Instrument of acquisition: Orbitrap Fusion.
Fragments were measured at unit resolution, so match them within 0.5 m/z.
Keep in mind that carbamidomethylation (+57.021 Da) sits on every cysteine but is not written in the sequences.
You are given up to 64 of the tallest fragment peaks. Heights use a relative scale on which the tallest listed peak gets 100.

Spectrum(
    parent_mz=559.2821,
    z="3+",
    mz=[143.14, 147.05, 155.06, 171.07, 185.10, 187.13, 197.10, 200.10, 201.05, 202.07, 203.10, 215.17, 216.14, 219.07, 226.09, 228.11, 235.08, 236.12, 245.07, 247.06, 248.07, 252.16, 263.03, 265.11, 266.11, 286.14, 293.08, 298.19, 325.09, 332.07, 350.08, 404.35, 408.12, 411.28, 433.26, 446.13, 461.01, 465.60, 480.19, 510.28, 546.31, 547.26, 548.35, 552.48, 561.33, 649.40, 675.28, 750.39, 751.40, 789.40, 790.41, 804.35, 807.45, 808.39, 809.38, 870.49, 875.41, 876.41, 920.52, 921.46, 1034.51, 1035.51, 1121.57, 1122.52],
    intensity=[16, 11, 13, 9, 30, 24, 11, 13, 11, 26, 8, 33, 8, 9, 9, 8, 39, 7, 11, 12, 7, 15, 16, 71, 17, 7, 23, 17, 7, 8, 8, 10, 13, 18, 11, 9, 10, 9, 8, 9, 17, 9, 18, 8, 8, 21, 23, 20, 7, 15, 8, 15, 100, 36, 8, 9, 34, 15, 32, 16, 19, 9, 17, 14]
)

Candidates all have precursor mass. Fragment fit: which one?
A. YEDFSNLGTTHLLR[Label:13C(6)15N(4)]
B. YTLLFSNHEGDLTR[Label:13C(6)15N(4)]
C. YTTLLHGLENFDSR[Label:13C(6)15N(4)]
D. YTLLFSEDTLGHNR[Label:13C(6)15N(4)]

Answer: A
Matched b and y ion counts: 16 for A, 6 for B, 4 for C and 6 for D.

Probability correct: 99%
Annotated peaks: 807.45 is y7, 265.11 is a2, 808.39 is y7 isotope, 920.52 is y8, 185.10 is y1, 293.08 is b2, 649.40 is y5, 750.39 is y6, 1034.51 is y9, 411.28 is y3, 548.35 is y4, 298.19 is y2, 1121.57 is y10, 921.46 is y8 isotope, 789.40 is y7-H2O, 1122.52 is y10 isotope, 408.12 is b3, 404.35 is y7(2+), 461.01 is y8(2+), 1035.51 is y9 isotope, 790.41 is y7-H2O isotope, 552.48 is y10-H2O(2+), 561.33 is y10(2+), 751.40 is y6 isotope, 325.09 is y5(2+)